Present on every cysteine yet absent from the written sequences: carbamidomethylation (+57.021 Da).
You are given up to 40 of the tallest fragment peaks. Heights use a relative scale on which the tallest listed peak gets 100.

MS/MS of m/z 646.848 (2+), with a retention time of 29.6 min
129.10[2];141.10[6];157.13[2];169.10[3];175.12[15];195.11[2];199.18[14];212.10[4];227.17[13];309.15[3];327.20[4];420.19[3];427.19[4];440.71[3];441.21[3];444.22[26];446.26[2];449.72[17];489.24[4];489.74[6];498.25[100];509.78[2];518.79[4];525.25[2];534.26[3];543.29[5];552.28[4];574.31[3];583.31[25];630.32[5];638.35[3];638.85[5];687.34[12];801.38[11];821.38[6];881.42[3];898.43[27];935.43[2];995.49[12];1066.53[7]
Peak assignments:
mz,ion
175.12,y1 +R
444.22,y4 +PGD
543.29,y5 +V
630.32,y6 +S
687.34,y7 +G
801.38,y8 +N
898.43,y9 +P
449.72,y9²⁺
995.49,y10 +P
498.25,y10²⁺
1066.53,y11 +A
227.17,b2 +IL
427.19,y4-NH3
440.71,y9-H2O²⁺
441.21,y9-NH3²⁺
489.24,y10-H2O²⁺
489.74,y10-NH3²⁺
525.25,y11-NH3²⁺
199.18,a2
141.10,int AP-CO
169.10,int AP
195.11,int PP
212.10,int PN
309.15,int PPN
552.28,int PPNGSV
Peptide call: ILAPPNGSVPGDR (near certain, 99%)
Chemical formula: C56H93N17O18
Monoisotopic mass: 1291.6884 Da
Backbone bonds with an ion: 9 of 12
From protein: Aminoacyl tRNA synthase complex-interacting multifunctional protein 1 (AIMP1, Q12904)
Stretches of unproven order: P10-D12

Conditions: This sample is of Homo sapiens origin. Fragmented by HCD.